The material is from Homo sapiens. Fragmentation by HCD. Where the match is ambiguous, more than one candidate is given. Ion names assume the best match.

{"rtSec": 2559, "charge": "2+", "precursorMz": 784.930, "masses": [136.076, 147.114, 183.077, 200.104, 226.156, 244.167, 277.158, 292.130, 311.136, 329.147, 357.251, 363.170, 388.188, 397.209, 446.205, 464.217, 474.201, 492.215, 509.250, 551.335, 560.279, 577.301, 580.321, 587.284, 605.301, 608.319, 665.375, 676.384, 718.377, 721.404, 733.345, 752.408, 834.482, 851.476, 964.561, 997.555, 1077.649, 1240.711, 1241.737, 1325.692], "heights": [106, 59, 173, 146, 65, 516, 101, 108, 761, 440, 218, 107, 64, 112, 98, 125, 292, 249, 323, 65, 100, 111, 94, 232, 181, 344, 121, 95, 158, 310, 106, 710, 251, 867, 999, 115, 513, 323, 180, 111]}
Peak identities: 147.114 y1 +K, 244.167 y2 +P, 357.251 y3 +L, 551.335 y5 +GH, 665.375 y6 +N, 752.408 y7 +S, 851.476 y8 +V, 964.561 y9 +L, 1077.649 y10 +L, 1240.711 y11 +Y, 329.147 b3 +EAQ, 492.215 b4 +Y, 605.301 b5 +L, 718.377 b6 +L, 1325.692 b12, 226.156 y2-H2O, 183.077 b2-H2O, 311.136 b3-H2O, 474.201 b4-H2O, 587.284 b5-H2O, 464.217 a4, 577.301 a5, 200.104 internal AQ, 277.158 internal YL, 292.130 internal QY, 363.170 internal AQY, 136.076 imm Y
Plausible peptides:
1. EAQYLLVSNGHLPK (prob. 0.99)
Calculated mass: 1567.8358 Da; Matched intensity: 78%; Cleavages seen: 10 of 13; Organism: Homo sapiens; Order not shown by the fragments: E1-Q3, G10-H11